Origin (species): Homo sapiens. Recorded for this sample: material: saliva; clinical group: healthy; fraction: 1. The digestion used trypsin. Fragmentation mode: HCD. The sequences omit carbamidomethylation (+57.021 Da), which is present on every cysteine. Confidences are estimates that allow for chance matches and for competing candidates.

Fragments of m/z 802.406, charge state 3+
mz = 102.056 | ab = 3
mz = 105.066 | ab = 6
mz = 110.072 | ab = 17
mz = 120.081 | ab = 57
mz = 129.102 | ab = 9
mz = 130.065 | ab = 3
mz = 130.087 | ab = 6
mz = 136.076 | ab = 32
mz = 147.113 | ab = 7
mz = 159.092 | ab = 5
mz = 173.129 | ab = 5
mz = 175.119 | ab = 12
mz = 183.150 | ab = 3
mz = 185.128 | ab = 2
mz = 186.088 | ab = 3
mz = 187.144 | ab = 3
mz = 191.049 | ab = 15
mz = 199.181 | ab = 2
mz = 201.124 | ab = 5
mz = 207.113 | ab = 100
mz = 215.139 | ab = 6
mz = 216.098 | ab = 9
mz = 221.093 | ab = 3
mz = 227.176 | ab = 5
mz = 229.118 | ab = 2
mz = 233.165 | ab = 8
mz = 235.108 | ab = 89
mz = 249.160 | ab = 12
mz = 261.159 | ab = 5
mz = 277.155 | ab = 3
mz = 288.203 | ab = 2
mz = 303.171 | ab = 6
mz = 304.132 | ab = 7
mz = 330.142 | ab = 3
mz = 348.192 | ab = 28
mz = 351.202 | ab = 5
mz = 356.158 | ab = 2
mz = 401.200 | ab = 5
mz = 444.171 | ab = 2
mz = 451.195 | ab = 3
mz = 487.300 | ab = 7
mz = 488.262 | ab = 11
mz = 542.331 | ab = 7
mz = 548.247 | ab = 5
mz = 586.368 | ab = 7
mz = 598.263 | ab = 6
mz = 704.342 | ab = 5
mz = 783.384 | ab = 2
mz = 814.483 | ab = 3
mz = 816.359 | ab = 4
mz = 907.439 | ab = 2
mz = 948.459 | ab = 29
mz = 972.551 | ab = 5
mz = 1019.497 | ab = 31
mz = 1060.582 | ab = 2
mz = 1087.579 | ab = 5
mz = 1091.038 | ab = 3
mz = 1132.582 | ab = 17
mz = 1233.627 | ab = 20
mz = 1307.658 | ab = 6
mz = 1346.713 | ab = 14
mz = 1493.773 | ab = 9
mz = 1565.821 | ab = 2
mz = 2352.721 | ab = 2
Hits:
- SFLYGSNAAFLTLAFPSEHFGK picked at isotope +1 [0.90]
Modified residues: none | Taxon: Homo sapiens | Order not fixed by the main ion series: S1-F2, Y4-A9, S17-E18, F20-G21
Peak assignments:
| m/z | ion |
|---|---|
| 147.113 | y1 |
| 351.202 | y3 |
| 488.262 | y4 |
| 704.342 | y6 |
| 401.200 | y7^2 |
| 948.459 | y8 |
| 1019.497 | y9 |
| 1132.582 | y10 |
| 1233.627 | y11 |
| 1346.713 | y12 |
| 1493.773 | y13 |
| 235.108 | b2 |
| 348.192 | b3 |
| 129.102 | y1-18 |
| 130.087 | y1-17 |
| 783.384 | y7-18 |
| 207.113 | a2 |
| 185.128 | int(LA) |
| 186.088 | int(NA) |
| 187.144 | int(LT-28) |
| 215.139 | int(LT) |
| 221.093 | int(YG) |
| 233.165 | int(FL-28) |
| 249.160 | int(LY-28) |
| 261.159 | int(FL) |
| 277.155 | int(LY) |
| 330.142 | int(GSNA) |
| 451.195 | int(PSEH) |
| 598.263 | int(PSEHF) |
| 102.056 | E immonium |
| 110.072 | H immonium |
| 120.081 | F immonium |
| 136.076 | Y immonium |